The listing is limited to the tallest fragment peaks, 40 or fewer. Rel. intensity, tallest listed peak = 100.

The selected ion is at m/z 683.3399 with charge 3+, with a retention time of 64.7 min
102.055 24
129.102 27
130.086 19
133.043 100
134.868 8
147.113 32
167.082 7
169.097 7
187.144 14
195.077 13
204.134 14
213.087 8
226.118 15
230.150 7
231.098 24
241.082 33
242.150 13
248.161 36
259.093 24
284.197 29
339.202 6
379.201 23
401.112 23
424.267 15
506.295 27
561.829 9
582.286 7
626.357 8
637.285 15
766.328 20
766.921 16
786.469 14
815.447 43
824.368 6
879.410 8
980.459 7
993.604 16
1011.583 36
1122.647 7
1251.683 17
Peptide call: EEC[+57.0215]PAVRLITLEEEMTK
Certainty: 0.99
Mass error: +0.6 ppm
Intensity explained: 65%
Cleavages seen: 10 of 16
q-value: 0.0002
Organism: Mus musculus
Observed mass: 2046.998 Da
Marked peaks:
133.043,immonium C(cam)
815.447,y14++
248.161,y2
241.082,b2-H2O
147.113,y1
129.102,y1-H2O
231.098,a2
259.093,b2
102.055,a1
401.112,b3-H2O
379.201,y3
766.328,y6
130.086,y1-NH3
766.921,y13++
424.267,PAVR internal
637.285,y5
879.410,y7
230.150,y2-H2O
980.459,y8
169.097,PA internal
824.368,b7-H2O

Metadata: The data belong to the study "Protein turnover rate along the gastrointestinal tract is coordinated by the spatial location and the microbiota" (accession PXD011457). Taxon: Mus musculus. Sample conditions: treatment: germ-free. Protease: trypsin. Dissociation method: HCD.